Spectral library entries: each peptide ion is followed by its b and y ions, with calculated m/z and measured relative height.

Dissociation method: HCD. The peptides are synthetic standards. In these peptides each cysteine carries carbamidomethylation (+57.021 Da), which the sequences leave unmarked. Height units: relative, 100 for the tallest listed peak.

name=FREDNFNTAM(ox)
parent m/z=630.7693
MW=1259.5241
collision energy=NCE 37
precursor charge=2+
166.0532 ... 100 "y1"
237.0903 ... 30 "y2"
304.1768 ... 6 "b2"
331.6483 ... 1 "b5++"
338.1380 ... 3 "y3"
405.1825 ... 1 "b6++"
433.2194 ... 2 "b3"
452.1810 ... 1 "y4"
462.2039 ... 1 "b7++"
512.7278 ... 3 "b8++"
548.2463 ... 24 "b4"
557.2351 ... 1 "y9++"
662.2892 ... 23 "b5"
809.3577 ... 13 "b6"
923.4006 ... 16 "b7"
1024.4482 ... 6 "b8"
1095.4854 ... 3 "b9"
$$$$

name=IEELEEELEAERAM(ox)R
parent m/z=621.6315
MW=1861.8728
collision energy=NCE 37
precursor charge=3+
175.1190 ... 32 "y1"
243.1339 ... 100 "b2"
372.1765 ... 36 "b3"
375.1898 ... 7 "y6++"
393.1915 ... 4 "y3"
439.7111 ... 5 "y7++"
496.2531 ... 14 "y8++"
549.2926 ... 4 "y4"
560.7744 ... 12 "y9++"
625.2957 ... 21 "y10++"
689.8170 ... 27 "y11++"
735.8516 ... 4 "b12++"
743.3458 ... 5 "b6"
746.3590 ... 23 "y12++"
749.3723 ... 2 "y6"
810.8803 ... 30 "y13++"
872.3884 ... 2 "b7"
875.4016 ... 21 "y14++"
$$$$

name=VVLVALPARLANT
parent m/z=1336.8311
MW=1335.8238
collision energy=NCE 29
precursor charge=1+
312.2282 ... 14 "b3"
482.3337 ... 58 "b5"
595.4178 ... 33 "b6"
742.4206 ... 37 "y7"
919.6088 ... 44 "b9"
1217.7728 ... 100 "b12"
$$$$

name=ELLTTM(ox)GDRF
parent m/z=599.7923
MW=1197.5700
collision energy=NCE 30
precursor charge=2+
166.0863 ... 4 "y1"
243.1339 ... 100 "b2"
321.1392 ... 4 "y5++"
322.1874 ... 15 "y2"
356.2180 ... 12 "b3"
371.6631 ... 23 "y6++"
422.1869 ... 17 "y7++"
437.2143 ... 4 "y3"
457.2657 ... 5 "b4"
478.7289 ... 17 "y8++"
494.2358 ... 42 "y4"
517.2527 ... 2 "b9++"
535.2710 ... 2 "y9++"
558.3134 ... 1 "b5"
641.2712 ... 41 "y5"
742.3188 ... 69 "y6"
762.3702 ... 1 "b7"
843.3665 ... 95 "y7"
956.4506 ... 45 "y8"
1033.4983 ... 1 "b9"
1069.5347 ... 1 "y9"
$$$$